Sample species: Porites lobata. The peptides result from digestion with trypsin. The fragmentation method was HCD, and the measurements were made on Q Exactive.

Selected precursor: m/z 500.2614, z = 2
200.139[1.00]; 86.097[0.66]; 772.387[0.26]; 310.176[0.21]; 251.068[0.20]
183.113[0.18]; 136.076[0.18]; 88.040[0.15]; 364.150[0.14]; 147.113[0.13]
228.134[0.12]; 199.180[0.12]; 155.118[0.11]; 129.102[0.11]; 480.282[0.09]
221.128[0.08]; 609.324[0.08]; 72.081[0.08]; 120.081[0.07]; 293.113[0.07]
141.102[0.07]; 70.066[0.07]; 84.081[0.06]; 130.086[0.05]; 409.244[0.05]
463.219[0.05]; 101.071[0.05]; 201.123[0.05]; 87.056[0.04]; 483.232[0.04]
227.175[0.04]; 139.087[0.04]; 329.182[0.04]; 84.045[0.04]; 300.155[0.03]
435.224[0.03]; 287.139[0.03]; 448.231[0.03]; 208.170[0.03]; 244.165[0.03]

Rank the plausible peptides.
NIYEAVYK [0.99]

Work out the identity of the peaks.
72.081 (immonium V), 84.045 (immonium E-18), 84.081 (immonium K-17), 86.097 (immonium L/I), 87.056 (a1), 129.102 (y1-18), 130.086 (y1-17), 136.076 (immonium Y), 147.113 (y1), 200.139 (a2), 228.134 (b2), 293.113 (internal YE), 300.155 (internal EAV), 310.176 (y2), 364.150 (internal YEA), 409.244 (y3), 463.219 (internal YEAV), 480.282 (y4), 609.324 (y5), 772.387 (y6)